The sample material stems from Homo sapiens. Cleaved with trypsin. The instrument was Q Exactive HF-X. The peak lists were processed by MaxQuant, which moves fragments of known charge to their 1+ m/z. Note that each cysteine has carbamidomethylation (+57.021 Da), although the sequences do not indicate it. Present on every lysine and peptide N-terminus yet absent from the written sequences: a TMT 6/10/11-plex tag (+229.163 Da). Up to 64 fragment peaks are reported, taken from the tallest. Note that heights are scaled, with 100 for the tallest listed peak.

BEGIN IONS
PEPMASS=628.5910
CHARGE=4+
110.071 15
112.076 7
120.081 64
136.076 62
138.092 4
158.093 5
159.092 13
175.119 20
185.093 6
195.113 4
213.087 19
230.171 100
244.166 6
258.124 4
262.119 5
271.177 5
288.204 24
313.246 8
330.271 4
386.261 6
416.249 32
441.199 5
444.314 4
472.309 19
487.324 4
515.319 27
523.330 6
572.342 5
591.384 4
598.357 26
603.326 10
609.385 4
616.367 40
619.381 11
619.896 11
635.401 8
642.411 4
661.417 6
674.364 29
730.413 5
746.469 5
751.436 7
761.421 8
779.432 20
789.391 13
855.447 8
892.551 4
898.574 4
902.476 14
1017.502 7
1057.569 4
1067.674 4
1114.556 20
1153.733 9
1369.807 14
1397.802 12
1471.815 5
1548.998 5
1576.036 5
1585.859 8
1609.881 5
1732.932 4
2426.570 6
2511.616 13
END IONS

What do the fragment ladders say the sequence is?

Converting the precursor at m/z 628.5910 (4+) to neutral mass gives 2510.335 Da.

y series, C-terminal residue first, counted from water plus a proton (19.018):
y1 175.119: +156.101 = R
y2 288.204: +113.085 = L/I
y4 603.326: +315.122 = possibly E + W (order not shown)
y5 674.364: +71.038 = A
y6 789.391: +115.027 = D
y7 902.476: +113.085 = L/I
y8 1017.502: +115.026 = D
y9 1114.556: +97.054 = P
y10 1471.815: +357.259 = K(+229.16)
y11 1585.859: +114.044 = N
y12 1732.932: +147.073 = F
Difference between MH+ and the last y ion: 778.41 = residues left unassigned

b series (read from the N-terminus; start 1.007, a proton):
b1 416.249: +415.242 = W with the terminal +229.16
b2 515.319: +99.070 = V
b3 616.367: +101.048 = T
b4 779.432: +163.065 = Y
b ion 1397.802: +618.370 = residues left unassigned
b ion 1609.881: +212.079 = possibly D + P (order not shown)

Together the steps give WVTYFNKPDLDA{315.122}LR, with each open stretch written as its mass. Read L as L or I.

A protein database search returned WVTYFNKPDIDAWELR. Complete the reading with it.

WE accounts for the 315.122 gap (calc. 315.122).
Total: 2510.336 Da calculated, 2510.335 Da from the precursor.

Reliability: confident
Labelled peaks: 175.119 y1, 288.204 y2, 603.326 y4, 674.364 y5, 789.391 y6, 902.476 y7, 1017.502 y8, 1114.556 y9, 1471.815 y10, 1585.859 y11, 1732.932 y12, 416.249 b1, 515.319 b2, 616.367 b3, 779.432 b4, 1397.802 b7, 1609.881 b9, 158.093 y1-17, 271.177 y2-17, 598.357 b3-18, 761.421 b4-18, 487.324 a2, 751.436 a4, 1369.807 a7, 185.093 int(PD-28), 213.087 int(PD), 258.124 int(AW), 262.119 int(FN), 441.199 int(PDID), 444.314 int(NK-28), 472.309 int(NK), 619.381 int(FNK), 120.081 F immonium, 136.076 Y immonium, 159.092 W immonium, 230.171 cleaved tag